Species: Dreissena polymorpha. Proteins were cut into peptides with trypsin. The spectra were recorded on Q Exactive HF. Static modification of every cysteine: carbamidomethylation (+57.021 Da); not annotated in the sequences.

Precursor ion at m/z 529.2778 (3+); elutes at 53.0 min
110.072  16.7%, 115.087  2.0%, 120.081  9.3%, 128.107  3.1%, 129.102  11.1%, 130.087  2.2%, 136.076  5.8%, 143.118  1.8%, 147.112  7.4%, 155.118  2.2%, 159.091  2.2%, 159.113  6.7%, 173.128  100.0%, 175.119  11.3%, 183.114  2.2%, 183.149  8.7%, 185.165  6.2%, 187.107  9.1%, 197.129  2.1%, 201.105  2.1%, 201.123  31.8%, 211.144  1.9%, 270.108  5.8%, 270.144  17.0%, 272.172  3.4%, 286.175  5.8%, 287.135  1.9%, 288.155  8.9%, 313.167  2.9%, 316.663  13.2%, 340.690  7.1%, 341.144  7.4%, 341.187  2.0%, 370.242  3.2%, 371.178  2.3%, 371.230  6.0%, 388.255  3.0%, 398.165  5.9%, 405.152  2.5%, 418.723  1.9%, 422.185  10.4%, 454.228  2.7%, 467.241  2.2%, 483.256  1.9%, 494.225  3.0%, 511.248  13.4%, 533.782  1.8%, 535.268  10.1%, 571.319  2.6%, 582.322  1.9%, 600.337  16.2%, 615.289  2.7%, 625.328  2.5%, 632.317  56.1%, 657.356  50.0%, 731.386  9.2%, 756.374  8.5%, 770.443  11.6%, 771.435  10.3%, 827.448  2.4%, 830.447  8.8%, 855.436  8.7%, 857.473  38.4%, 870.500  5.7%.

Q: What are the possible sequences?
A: GKLDNPMVVPICSR (almost certain)

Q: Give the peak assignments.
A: 632.317 y(5) | 511.248 b(5)-NH3 | 316.663 y(5)(2+) | 175.119 y(1) | 422.185 y(3) | 535.268 y(4) | 731.386 y(6) | 830.447 y(7) | 855.436 b(8) | 756.374 b(7) | 313.167 b(6)(2+) | 615.289 y(5)-NH3 | 405.152 y(3)-NH3 | 625.328 b(6) | 827.448 a(8)